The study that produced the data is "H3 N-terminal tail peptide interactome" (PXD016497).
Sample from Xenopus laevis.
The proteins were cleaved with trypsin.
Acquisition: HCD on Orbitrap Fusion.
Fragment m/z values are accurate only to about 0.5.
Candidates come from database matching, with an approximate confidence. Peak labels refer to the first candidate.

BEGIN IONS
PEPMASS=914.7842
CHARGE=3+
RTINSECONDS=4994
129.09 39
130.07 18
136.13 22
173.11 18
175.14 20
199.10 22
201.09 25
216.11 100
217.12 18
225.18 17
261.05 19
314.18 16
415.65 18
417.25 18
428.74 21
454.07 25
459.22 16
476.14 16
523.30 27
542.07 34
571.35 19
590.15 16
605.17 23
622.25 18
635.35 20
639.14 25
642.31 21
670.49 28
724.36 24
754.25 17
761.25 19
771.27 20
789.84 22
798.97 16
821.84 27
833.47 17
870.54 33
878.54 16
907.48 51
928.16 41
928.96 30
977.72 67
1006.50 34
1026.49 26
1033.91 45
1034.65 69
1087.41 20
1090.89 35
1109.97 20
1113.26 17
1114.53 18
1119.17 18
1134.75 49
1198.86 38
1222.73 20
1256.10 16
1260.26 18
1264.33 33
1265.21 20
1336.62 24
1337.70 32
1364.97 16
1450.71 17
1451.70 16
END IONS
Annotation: 136.13: immonium Y; 175.14: y1; 199.10: b2-NH3; 216.11: b2; 417.25: y3; 459.22: b4-NH3; 476.14: b4; 635.35: y5; 833.47: y7-NH3 or y15-H2O++; 870.54: b8-H2O or y16++; 907.48: y8; 928.16: y17++; 977.72: y18++; 1006.50: y9; 1033.91: y19++; 1090.89: y20++; 1198.86: y22++; 1222.73: y11 or b11; 1264.33: y23++; 1336.62: y12
First choice: SQMESILVNGYALNCIVGSQSMNKR (99%)
PTMs: none
Mass error: +0.3 ppm
Bond coverage: 13 of 24
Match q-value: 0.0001
Neutral mass: 2741.331 Da
Residues whose order the peaks leave open: S1-Q2, N9-L13, N14-I16, G18-Q20, S21-M22, N23-K24